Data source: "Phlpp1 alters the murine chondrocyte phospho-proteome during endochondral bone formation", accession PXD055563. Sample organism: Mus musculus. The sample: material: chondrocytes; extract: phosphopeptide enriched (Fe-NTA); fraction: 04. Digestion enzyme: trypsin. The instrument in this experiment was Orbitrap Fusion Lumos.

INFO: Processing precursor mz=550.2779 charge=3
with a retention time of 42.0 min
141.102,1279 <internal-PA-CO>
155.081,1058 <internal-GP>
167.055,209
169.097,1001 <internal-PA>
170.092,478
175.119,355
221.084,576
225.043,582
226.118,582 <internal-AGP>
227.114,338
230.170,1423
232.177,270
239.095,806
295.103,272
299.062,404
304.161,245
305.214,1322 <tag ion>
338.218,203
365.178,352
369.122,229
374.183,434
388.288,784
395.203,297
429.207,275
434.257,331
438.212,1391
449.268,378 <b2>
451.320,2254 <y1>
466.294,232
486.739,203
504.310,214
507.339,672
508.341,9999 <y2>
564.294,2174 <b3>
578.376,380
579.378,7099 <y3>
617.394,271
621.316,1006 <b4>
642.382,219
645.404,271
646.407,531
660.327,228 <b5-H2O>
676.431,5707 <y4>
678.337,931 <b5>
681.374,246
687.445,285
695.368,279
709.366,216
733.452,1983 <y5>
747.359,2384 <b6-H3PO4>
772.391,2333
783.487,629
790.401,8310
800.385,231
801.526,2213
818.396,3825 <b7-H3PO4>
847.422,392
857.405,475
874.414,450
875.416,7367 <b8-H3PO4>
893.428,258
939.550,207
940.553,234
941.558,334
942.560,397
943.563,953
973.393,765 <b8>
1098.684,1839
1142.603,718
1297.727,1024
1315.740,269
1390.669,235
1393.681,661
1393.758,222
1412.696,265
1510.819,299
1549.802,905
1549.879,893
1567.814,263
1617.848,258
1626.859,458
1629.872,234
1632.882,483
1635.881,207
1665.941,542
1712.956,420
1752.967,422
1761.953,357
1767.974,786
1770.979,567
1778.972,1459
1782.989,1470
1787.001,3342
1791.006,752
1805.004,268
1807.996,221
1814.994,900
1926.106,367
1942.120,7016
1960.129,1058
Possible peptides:
* [TMTpro]-SGDGGS[Phospho]AGPAGK[TMTpro] - 99%
PTMs: a TMTpro tag on the N-terminus, phosphorylation on S6 and a TMTpro tag on K12
Molecular formula: C53[13C]14H112N15[15N]4O26P
Theoretical neutral mass: 1647.8115 Da
Precursor mass error: +0.2 ppm
Intensity explained: 46%
Species: Mus musculus
Residues whose order the peaks leave open: S1-G2, S6-A7